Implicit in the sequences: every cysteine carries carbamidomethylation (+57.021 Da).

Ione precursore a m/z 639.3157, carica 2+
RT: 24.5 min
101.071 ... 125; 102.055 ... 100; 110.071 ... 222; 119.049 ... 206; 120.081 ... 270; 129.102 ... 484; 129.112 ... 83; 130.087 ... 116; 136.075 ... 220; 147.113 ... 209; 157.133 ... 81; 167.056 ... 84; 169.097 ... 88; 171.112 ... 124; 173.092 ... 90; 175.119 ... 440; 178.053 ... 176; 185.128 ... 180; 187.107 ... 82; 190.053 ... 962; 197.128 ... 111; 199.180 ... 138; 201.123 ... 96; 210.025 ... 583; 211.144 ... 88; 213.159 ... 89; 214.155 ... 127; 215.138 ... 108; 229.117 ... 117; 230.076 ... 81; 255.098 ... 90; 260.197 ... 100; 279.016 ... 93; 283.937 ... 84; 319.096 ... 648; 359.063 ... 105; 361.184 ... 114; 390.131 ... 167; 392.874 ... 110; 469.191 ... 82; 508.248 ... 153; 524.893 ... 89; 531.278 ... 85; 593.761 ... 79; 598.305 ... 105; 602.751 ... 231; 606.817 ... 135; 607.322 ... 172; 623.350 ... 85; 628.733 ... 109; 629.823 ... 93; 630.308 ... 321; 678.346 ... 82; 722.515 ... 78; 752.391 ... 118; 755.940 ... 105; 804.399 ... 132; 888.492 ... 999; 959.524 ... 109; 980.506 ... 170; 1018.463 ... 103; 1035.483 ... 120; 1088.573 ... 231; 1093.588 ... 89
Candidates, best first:
1) [Acetyl]-M[Oxidation]EAPLAVFGER - 0.99
Elemental formula: C56H88N14O18S
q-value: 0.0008
From protein: T-complex protein 1 subunit alpha (tcp1.L, Q7ZXN9)
Order taken from the database: P4-L5, G9-E10
Fragment annotation: y1 +R (175.119) | y3 +GE (361.184) | y4 +F (508.248) | y5 +V (607.322) | y6 +A (678.346) | y8 +PL (888.492) | y9 +A (959.524) | y10 +E (1088.573) | b1 +[Acetyl]-M[Oxidation] (190.053) | b2 +E (319.096) | b3 +A (390.131) | b2-CH4SO (255.098) | p-H2O++ (630.308) | int(AP) (169.097) | int(AV) (171.112) | int(PL) (211.144) | immonium E (102.055) | immonium F (120.081) | immonium R (129.112)
Another precursor seems to contribute: LALDIEIATYR [z=2] - b2 (185.128) | y5 (623.350) | y6 (752.391) | y8 (980.506) | y9 (1093.588)

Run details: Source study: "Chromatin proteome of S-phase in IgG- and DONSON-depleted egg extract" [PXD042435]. The sample is from Xenopus laevis. Experimental condition: material: egg extract replicating chromatin; fraction: band 08. Proteolysis: trypsin. Analysis was carried out on Orbitrap Fusion Lumos.